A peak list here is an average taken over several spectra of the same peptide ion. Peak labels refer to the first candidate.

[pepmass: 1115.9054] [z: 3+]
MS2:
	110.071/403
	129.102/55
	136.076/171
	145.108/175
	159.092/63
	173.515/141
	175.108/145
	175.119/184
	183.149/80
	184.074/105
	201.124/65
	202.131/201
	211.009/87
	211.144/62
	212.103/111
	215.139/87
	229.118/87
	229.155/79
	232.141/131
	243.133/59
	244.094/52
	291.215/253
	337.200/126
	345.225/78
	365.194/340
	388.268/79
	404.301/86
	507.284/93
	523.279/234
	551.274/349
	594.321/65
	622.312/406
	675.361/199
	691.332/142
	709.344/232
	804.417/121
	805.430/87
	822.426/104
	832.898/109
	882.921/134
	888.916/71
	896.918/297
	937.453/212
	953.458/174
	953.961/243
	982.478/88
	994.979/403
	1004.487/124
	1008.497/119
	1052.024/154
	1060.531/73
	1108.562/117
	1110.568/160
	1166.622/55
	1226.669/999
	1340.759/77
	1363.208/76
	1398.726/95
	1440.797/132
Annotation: 175.119 -> y1, 232.141 -> y2, 345.225 -> y3, 675.361 -> y6, 1226.669 -> y11, 1440.797 -> y13, 202.131 -> b1, 365.194 -> b2, 551.274 -> b3, 622.312 -> b4, 709.344 -> b5, 822.426 -> b6, 937.453 -> b7, 1008.497 -> b8, 896.918 -> b15 2+, 953.458 -> b16 2+, 1060.531 -> b18 2+, 691.332 -> b5-H2O, 804.417 -> b6-H2O, 994.979 -> b17-H2O 2+, 337.200 -> a2, 523.279 -> a3, 594.321 -> a4, 183.149 -> internal IP-CO, 201.124 -> internal SL, 211.144 -> internal IP, 212.103 -> internal PN, 215.139 -> internal LT, 229.118 -> internal LD, 243.133 -> internal EL, 110.071 -> imm. H, 136.076 -> imm. Y, 159.092 -> imm. W, 145.108 -> whole tag, 805.430 -> b6-H2O M+1, 953.961 -> b16 2+ M+1
Candidate: (+144.10)-GYWASLDASTQTTHELTIPNNLIGC(+57.02)IIGR, 99%
Mods: an iTRAQ 4-plex tag on the N-terminus and carbamidomethylation on C25; Chemical formula: C144[13C]3H233N40[15N]O46S; Bond coverage: 15 of 28; Order not fixed by the main ion series: S9-E15, T17-I18, P19-I23, G24-I26

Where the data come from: Taxon: Plasmodium falciparum. Spectra were acquired by HCD fragmentation.